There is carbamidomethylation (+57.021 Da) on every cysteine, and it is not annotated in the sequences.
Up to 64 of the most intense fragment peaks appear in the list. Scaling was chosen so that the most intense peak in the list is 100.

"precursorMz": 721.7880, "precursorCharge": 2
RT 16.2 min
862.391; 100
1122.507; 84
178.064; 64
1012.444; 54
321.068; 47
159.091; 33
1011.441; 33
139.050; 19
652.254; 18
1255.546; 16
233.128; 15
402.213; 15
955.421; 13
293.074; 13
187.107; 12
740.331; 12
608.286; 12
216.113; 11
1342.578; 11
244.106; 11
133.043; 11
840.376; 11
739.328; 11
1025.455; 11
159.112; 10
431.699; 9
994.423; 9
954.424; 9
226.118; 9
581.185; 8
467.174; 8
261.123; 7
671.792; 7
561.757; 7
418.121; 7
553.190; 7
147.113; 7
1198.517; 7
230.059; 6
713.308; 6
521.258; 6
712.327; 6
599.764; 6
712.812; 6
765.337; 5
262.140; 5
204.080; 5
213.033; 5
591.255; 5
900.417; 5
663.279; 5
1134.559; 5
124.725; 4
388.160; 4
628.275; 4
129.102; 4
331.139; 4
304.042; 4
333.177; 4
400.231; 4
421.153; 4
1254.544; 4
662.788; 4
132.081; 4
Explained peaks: y1 +K 147.113, y3 +CC 467.174, y5 +GQ 652.254, y6 +L 765.337, y7 +P 862.391, y7++ 431.699, y8 +Y 1025.455, y9 +P 1122.507, y9++ 561.757, b2 +CC 321.068, b3 +P 418.121, b4 +Y 581.185, y1-H2O 129.102, a1 133.043, a2 293.074, a4 553.190, internal-CPY 421.153
Suggested sequence: CCPYPLGQCCK [99%]
Molecular formula: C58H91N17O18S4 | Bonds covered: 7 of 10 | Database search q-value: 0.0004 | Protein match: Granulins domain-containing protein (LOC118292178, A0A8D3APB7) | Location: 249-259 | Measured neutral mass: 1441.561 Da

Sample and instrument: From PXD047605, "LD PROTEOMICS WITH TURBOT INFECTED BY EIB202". The specimen is from Scophthalmus maximus. Sample details: material: liver lipid droplets; time: 48 hours post-injection; treatment: PBS injection (control). Proteins were proteolysed with trypsin. Note that the data were acquired on Q Exactive HF with HCD fragmentation.